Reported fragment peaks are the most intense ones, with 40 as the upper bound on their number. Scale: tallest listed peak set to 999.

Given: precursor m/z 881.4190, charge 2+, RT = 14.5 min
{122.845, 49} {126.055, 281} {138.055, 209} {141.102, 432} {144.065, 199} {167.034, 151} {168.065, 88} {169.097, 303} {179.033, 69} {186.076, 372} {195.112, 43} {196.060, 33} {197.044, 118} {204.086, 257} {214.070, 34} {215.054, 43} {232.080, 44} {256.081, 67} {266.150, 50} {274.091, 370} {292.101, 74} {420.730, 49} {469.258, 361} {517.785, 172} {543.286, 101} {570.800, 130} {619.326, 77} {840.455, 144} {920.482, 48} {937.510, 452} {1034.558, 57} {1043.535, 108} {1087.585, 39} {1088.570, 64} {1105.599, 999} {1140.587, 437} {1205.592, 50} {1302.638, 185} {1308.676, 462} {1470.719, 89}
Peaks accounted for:
- 543.286: y5
- 840.455: y8
- 420.730: y8++
- 937.510: y9
- 469.258: y9++
- 1034.558: y10
- 517.785: y10++
- 169.097: b2
- 266.150: b3
- 920.482: y9-NH3
- 141.102: a2
- 138.055: HexNAc fragment
- 144.065: HexNAc fragment
- 168.065: HexNAc-2H2O
- 186.076: HexNAc-H2O
- 204.086: HexNAc
- 274.091: NeuAc-H2O
- 292.101: NeuAc
- 1105.599: Y0
- 1308.676: Y1
- 195.112: internal-PP
Candidate: APPPSLPSPSR plus O-linked sugar of composition HexNAc1Hex1NeuAc1 (+656.228 Da), site not determined (90%)

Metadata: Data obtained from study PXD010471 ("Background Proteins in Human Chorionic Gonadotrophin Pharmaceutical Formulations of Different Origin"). Species: Homo sapiens. The peptides result from digestion with trypsin. The fragmentation method was HCD, and the measurements were made on Q Exactive.